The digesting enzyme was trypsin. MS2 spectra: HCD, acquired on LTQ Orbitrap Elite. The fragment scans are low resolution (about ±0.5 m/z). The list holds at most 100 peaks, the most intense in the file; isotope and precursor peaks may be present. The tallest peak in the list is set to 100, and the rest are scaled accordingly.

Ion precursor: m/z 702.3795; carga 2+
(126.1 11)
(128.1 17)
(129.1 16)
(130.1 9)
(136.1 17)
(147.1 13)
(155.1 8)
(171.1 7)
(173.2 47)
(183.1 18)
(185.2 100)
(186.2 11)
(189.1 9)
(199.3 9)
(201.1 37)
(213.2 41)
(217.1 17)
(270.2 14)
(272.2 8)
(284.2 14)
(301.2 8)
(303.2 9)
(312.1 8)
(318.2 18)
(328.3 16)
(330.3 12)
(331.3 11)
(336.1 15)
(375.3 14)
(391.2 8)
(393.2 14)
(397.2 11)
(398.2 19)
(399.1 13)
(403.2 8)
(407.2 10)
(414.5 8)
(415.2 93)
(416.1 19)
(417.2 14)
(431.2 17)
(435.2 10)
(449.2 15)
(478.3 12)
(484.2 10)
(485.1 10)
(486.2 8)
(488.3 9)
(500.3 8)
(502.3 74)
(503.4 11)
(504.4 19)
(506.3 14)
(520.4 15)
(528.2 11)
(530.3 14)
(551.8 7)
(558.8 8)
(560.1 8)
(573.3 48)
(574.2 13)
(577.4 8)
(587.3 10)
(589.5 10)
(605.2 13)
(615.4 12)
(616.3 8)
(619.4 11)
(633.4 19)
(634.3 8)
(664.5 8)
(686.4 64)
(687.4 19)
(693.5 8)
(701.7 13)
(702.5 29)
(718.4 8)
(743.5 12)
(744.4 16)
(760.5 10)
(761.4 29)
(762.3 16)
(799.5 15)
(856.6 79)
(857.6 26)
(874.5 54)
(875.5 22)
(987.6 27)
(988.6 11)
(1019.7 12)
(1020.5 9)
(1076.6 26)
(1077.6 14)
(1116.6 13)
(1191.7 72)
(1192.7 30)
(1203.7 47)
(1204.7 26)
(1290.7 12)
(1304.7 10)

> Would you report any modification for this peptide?
No modifications to list.

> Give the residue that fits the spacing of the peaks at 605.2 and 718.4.
The gap equals 113.2 and corresponds to leucine or isoleucine (L/I), which has a residue mass of 113.1.

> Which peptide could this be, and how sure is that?
1) IVDGYGILASPNGK	99%

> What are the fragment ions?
[(136.1, "immonium Y"), (147.1, "y1"), (185.2, "a2"), (213.2, "b2"), (301.2, "y3-17"), (318.2, "y3"), (328.3, "b3"), (397.2, "y4-18"), (398.2, "y4-17"), (415.2, "y4"), (416.1, "y4 iso1"), (484.2, "y5-18"), (502.3, "y5"), (503.4, "y5 iso1"), (520.4, "a5"), (573.3, "y6"), (574.2, "y6 iso1"), (577.4, "a6"), (587.3, "b6-18"), (605.2, "b6"), (686.4, "y7"), (687.4, "y7 iso1"), (693.5, "p-18^2"), (718.4, "b7"), (799.5, "y8"), (856.6, "y9"), (857.6, "y9 iso1"), (1019.7, "y10"), (1020.5, "y10 iso1"), (1076.6, "y11"), (1077.6, "y11 iso1"), (1191.7, "y12"), (1192.7, "y12 iso1"), (1290.7, "y13")]